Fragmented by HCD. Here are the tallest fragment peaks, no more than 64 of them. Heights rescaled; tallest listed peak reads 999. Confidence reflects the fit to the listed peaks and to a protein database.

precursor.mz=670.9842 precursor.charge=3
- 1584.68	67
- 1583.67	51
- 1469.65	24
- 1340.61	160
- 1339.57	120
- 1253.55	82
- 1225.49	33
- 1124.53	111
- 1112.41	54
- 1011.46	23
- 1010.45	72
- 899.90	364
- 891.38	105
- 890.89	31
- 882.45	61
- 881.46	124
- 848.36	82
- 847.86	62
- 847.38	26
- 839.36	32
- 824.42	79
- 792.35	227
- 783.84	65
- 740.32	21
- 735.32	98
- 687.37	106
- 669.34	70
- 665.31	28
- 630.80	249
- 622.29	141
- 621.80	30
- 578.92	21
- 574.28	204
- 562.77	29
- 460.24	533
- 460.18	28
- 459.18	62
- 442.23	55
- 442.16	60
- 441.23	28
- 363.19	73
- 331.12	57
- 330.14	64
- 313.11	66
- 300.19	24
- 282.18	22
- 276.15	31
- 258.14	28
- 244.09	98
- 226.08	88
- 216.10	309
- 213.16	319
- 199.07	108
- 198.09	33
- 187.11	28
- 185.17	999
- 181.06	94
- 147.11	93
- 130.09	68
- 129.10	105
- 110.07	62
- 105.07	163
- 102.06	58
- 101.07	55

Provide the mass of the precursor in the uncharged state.
In daltons, 2009.931, from (m/z − 1.00728) × 3.

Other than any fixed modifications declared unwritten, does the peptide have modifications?
No, there is none to report.

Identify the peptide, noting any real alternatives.
LVSQNESENEGHLNPSEK
Confidence: near certain, 99%

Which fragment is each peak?
185.17 -> a2 | 460.24 -> y4 | 899.90 -> y16^2 | 213.16 -> b2 | 216.10 -> internal SQ | 792.35 -> y14^2 | 574.28 -> y5 | 1340.61 -> y12 | 881.46 -> y8 | 1124.53 -> y10 | 687.37 -> y6 | 891.38 -> y16-NH3^2 | 129.10 -> y1-H2O | 244.09 -> internal NE | 735.32 -> y13^2 | 147.11 -> y1 | 226.08 -> internal NE-H2O | 848.36 -> y15-NH3^2+i | 824.42 -> y7 | 363.19 -> y3 | 130.09 -> y1-NH3 | 1584.68 -> y14+i | 313.11 -> internal NES-H2O | 783.84 -> y14-NH3^2 | 330.14 -> internal SQN | 459.18 -> internal SQNE | 847.86 -> y15-NH3^2 | 110.07 -> Imm-H | 102.06 -> Imm-E | 331.12 -> internal NES | 101.07 -> Imm-Q | 442.23 -> y4-H2O | 1583.67 -> y14 | 198.09 -> internal SQ-H2O | 276.15 -> y2 | 890.89 -> y16-H2O^2 | 562.77 -> y10^2 | 665.31 -> precursor-NH3^3 | 258.14 -> y2-H2O | 441.23 -> y8^2 | 187.11 -> internal VS | 847.38 -> y15-H2O^2 | 1469.65 -> y13 | 300.19 -> b3 | 282.18 -> b3-H2O

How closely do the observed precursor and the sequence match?
Using the theoretical m/z of 670.9836, one obtains an error of +0.9 ppm.